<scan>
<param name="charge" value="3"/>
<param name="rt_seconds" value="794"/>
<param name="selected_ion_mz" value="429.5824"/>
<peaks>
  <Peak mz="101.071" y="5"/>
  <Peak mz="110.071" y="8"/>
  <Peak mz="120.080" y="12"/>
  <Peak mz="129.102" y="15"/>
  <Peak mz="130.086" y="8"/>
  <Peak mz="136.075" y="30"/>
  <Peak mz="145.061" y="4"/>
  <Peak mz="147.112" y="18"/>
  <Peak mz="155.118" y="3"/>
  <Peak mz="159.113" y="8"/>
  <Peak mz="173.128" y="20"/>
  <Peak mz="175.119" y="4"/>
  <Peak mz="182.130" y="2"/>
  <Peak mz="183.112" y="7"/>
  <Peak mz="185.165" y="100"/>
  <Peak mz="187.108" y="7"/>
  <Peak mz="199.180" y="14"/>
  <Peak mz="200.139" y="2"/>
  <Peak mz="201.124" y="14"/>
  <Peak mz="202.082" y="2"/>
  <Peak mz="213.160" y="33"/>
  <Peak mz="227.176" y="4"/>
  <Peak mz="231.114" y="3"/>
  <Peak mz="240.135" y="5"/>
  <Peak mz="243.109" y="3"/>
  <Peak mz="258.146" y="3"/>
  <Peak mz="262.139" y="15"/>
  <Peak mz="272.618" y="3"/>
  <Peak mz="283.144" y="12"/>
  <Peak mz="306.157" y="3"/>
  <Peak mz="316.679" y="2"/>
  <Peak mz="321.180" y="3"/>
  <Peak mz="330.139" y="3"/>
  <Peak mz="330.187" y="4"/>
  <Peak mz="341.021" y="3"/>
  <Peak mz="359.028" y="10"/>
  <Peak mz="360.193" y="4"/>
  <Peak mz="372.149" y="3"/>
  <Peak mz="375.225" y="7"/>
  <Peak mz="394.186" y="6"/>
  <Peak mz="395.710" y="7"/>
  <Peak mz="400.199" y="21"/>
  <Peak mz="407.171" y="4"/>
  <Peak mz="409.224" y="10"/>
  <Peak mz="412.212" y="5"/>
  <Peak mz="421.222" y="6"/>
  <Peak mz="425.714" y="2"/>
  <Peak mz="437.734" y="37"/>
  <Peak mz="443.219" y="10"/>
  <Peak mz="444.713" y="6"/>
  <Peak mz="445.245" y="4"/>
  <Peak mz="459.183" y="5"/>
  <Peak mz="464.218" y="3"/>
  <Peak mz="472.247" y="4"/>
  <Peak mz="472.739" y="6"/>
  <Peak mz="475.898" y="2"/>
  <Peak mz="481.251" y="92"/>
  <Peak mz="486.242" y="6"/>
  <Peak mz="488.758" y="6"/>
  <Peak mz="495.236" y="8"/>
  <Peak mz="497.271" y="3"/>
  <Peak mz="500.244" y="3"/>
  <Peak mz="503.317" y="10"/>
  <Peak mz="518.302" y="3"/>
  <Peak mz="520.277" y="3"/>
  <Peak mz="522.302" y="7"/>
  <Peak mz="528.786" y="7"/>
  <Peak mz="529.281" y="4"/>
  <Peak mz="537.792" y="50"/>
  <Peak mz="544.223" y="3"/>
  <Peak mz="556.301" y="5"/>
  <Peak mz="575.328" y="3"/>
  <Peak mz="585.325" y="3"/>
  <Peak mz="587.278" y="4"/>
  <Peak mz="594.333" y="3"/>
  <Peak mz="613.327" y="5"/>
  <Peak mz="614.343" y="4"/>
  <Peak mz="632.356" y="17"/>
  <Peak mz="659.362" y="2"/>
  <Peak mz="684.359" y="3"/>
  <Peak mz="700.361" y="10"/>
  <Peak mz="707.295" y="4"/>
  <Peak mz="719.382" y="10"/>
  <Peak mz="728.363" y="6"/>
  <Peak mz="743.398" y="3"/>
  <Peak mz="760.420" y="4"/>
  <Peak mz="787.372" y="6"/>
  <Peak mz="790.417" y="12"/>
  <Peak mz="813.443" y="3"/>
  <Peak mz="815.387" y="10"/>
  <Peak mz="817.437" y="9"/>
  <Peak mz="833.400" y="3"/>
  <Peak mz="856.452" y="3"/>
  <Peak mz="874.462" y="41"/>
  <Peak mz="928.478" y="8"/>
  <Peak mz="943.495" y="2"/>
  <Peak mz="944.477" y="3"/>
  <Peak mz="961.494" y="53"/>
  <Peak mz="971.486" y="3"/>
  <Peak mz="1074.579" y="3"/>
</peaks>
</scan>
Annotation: 147.112 [y1]; 262.139 [y2]; 375.225 [y3]; 503.317 [y4]; 632.356 [y5]; 760.420 [y6]; 817.437 [y7]; 409.224 [y7(2+)]; 874.462 [y8]; 437.734 [y8(2+)]; 961.494 [y9]; 481.251 [y9(2+)]; 1074.579 [y10]; 537.792 [y10(2+)]; 594.333 [y11(2+)]; 213.160 [b2]; 129.102 [y1-H2O]; 130.086 [y1-NH3]; 743.398 [y6-NH3]; 856.452 [y8-H2O]; 472.247 [y9-H2O(2+)]; 472.739 [y9-NH3(2+)]; 528.786 [y10-H2O(2+)]; 529.281 [y10-NH3(2+)]; 585.325 [y11-H2O(2+)]; 185.165 [a2]; 145.061 [internal-SG]; 173.128 [internal-LS-CO]; 183.112 [internal-LS-H2O]; 199.180 [internal-IL-CO]; 201.124 [internal-LS]; 202.082 [internal-SGG]; 227.176 [internal-IL]; 240.135 [internal-EK-H2O]; 243.109 [internal-GGQ]; 258.146 [internal-EK]; 330.139 [internal-SGGQ]; 372.149 [internal-GGQE]; 101.071 [Q immonium]
Sequence: VILSGGQEKIDK (prob. 0.99)
Monoisotopic mass: 1285.7242 Da | Precursor error: +0.9 ppm | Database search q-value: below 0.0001 | Organism: Akkermansia muciniphila | Residues the ladder does not order: none

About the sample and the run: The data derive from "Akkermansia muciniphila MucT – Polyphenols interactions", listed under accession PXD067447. The sample was sourced from Akkermansia muciniphila ATCC BAA-835. Conditions of this sample: strain: MucT (ATCC BAA-835); material: cells; medium: basal medium; treatment: vehicle control; time: 21 h. The protein sample was treated with trypsin for digestion. Spectra from Orbitrap Exploris 480, fragmentation method HCD.